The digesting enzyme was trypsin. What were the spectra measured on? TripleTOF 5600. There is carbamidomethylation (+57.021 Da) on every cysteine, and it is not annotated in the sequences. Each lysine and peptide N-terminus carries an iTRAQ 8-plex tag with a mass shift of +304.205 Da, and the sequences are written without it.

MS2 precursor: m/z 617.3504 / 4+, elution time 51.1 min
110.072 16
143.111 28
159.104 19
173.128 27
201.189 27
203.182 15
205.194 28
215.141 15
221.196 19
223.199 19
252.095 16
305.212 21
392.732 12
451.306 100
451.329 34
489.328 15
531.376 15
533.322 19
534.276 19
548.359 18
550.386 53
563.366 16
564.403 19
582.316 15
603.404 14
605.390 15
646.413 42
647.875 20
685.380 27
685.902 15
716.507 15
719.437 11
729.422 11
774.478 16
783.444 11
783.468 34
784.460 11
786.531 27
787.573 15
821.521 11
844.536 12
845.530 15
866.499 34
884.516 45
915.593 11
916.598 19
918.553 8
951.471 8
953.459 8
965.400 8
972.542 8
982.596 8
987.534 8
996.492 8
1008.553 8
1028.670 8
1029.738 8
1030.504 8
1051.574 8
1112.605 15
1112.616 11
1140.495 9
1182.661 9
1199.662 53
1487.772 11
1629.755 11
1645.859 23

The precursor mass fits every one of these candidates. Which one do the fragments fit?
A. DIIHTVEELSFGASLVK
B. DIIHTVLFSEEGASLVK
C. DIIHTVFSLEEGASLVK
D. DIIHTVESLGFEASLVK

It's D: DIIHTVESLGFEASLVK.

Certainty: very strong, 99%
Explained peaks: 550.386 -> y2 +VK, 533.322 -> b2 +DI, 646.413 -> b3 +I, 783.468 -> b4 +H, 884.516 -> b5 +T, 1112.616 -> b7 +VE, 1199.662 -> b8 +S, 685.380 -> b10++ +LG, 1645.859 -> b12 +FE, 1008.553 -> b16++, 783.444 -> y12-NH3++, 866.499 -> b5-H2O, 647.875 -> b9-H2O++, 110.072 -> immonium H, 305.212 -> whole tag